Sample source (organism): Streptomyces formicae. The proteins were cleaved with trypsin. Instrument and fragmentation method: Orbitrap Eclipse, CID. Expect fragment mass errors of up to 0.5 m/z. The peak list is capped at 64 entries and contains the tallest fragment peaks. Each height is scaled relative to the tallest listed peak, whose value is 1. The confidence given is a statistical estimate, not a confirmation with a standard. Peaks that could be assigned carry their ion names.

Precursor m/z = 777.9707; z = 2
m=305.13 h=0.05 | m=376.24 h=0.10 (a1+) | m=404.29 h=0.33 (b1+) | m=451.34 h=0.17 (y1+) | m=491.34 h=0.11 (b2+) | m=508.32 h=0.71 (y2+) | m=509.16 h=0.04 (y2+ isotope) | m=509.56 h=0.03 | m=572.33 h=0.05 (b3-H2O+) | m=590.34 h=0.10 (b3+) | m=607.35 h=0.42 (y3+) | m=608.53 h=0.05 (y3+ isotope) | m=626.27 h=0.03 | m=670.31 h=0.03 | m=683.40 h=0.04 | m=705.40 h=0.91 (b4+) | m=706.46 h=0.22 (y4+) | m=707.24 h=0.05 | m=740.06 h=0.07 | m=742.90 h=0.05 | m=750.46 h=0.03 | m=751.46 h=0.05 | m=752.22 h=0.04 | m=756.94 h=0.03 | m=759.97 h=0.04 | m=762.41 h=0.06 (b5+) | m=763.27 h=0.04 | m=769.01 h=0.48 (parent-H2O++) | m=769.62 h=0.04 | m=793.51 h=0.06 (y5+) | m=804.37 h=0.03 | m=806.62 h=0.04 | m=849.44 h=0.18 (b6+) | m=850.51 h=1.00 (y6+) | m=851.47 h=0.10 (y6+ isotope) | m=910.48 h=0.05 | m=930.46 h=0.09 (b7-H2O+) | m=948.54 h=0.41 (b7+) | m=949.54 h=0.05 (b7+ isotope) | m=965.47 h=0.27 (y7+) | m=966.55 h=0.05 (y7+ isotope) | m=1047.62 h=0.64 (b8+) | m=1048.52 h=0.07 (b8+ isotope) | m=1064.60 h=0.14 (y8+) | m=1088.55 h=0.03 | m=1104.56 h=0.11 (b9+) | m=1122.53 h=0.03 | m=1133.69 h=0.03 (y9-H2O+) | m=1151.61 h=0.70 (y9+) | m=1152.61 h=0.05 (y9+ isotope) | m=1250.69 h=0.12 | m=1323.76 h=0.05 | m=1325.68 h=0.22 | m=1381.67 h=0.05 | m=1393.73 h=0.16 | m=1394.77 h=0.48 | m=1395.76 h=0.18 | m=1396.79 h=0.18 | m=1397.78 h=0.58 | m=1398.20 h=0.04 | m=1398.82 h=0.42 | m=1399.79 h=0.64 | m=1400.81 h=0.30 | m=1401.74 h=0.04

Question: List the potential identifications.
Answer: [+304.2071]-VSVDGSVVGK[+304.2071] - 99%

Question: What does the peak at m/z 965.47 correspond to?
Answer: That's y7+ at m/z 965.47, in other words the last 7 residues (DGSVVGK), charge 1+.

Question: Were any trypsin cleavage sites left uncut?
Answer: Count: 0.